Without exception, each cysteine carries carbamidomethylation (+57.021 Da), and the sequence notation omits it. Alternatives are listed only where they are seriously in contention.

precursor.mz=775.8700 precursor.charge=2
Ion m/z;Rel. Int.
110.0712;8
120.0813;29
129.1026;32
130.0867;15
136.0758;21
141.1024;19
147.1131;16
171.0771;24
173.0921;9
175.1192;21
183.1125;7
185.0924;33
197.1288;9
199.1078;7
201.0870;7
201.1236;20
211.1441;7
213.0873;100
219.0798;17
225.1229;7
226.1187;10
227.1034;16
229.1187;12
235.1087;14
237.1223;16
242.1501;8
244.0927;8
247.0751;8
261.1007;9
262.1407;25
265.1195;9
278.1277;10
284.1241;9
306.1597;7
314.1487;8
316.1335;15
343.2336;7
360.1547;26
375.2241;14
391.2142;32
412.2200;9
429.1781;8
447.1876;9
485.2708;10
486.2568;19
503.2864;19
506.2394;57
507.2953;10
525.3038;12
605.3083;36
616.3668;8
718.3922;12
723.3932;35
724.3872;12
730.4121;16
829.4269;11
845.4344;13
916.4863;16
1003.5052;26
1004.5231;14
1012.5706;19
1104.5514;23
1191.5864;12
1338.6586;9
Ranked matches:
1) PDFSTSAN[+0.9840]NIQIDK (0.95)
Mods: deamidation on N8
Precursor mass error: -0.4 ppm
Intensity explained: 49%
Bond coverage: 12 of 13
Taxon: Homo sapiens
Observed mass: 1549.725 Da
Order taken from the database: P1-D2
Ion assignments:
mz,ion
120.08,imm. F
129.10,y1-H2O
130.09,y1-NH3
147.11,y1
185.09,a2
201.12,internal ID-CO
213.09,b2
229.12,internal ID
235.11,internal FS
242.15,internal IQ
262.14,y2
360.15,b3
375.22,y3
429.18,b4-H2O
447.19,b4
485.27,y4-H2O
486.26,y4-NH3
503.29,y4
616.37,y5
730.41,y6
845.43,y7
916.49,y8
1003.51,y9
1104.55,y10
1191.59,y11
1338.66,y12

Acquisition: The sample was obtained from Homo sapiens. Fragmentation was carried out by HCD.